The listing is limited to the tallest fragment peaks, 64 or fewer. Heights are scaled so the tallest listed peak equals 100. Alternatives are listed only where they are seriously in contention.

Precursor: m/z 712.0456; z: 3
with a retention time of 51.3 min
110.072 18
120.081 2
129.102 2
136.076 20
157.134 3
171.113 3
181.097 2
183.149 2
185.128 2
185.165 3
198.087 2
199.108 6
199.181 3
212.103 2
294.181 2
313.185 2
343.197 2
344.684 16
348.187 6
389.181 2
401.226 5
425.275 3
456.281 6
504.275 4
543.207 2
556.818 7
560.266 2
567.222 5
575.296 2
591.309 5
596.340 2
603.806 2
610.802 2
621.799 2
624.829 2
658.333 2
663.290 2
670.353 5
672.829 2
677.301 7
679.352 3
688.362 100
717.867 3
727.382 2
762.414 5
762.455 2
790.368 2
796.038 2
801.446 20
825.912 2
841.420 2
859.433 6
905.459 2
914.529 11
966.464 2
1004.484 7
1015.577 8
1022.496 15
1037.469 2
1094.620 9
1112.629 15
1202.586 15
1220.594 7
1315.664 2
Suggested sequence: LATGLGTMNYPTILPSGVGSGK
Conf.: 99%
PTMs: none; Molecular formula: C94H156N24O30S; Precursor error: +0.5 ppm; Protein: Voltage-dependent T-type calcium channel subunit alpha-1H (CACNA1H, O95180); Position in protein: 604-625; Species: Homo sapiens
Peak labels:
110.072 18 = ?
120.081 2 = ?
129.102 2 = y1-H2O
136.076 20 = imm Y
157.134 3 = a2
171.113 3 = int(GL)
181.097 2 = int(PT-H2O)
183.149 2 = ?
185.128 2 = b2
185.165 3 = ?
198.087 2 = ?
199.108 6 = int(PT)
199.181 3 = ?
212.103 2 = ?
294.181 2 = ?
313.185 2 = ?
343.197 2 = b4
344.684 16 = y8++
348.187 6 = y4
389.181 2 = ?
401.226 5 = y9++
425.275 3 = int(PTIL)
456.281 6 = b5
504.275 4 = y6
543.207 2 = ?
556.818 7 = y12++
560.266 2 = ?
567.222 5 = ?
575.296 2 = ?
591.309 5 = y7
596.340 2 = b7-H2O
603.806 2 = ?
610.802 2 = ?
621.799 2 = ?
624.829 2 = ?
658.333 2 = ?
663.290 2 = ?
670.353 5 = y8-H2O
672.829 2 = ?
677.301 7 = ?
679.352 3 = ?
688.362 100 = y8
717.867 3 = ?
727.382 2 = b8-H2O
762.414 5 = ?
762.455 2 = ?
790.368 2 = ?
796.038 2 = ?
801.446 20 = y9
825.912 2 = ?
841.420 2 = b9-H2O
859.433 6 = b9
905.459 2 = ?
914.529 11 = y10
966.464 2 = ?
1004.484 7 = b10-H2O
1015.577 8 = y11
1022.496 15 = b10
1037.469 2 = ?
1094.620 9 = y12-H2O
1112.629 15 = y12
1202.586 15 = b12-H2O
1220.594 7 = b12
1315.664 2 = b13-H2O

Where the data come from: Species: Homo sapiens. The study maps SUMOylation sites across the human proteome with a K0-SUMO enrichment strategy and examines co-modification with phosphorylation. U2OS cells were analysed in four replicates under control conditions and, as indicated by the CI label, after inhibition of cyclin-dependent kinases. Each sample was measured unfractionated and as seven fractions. Sample conditions: strain: U2OS; material: cells; extract: SUMO-modified peptides enriched; method: Q Exactive HF, fractionated; fraction: fraction 6. Proteins were subjected to digestion with trypsin. Ion dissociation was performed by HCD.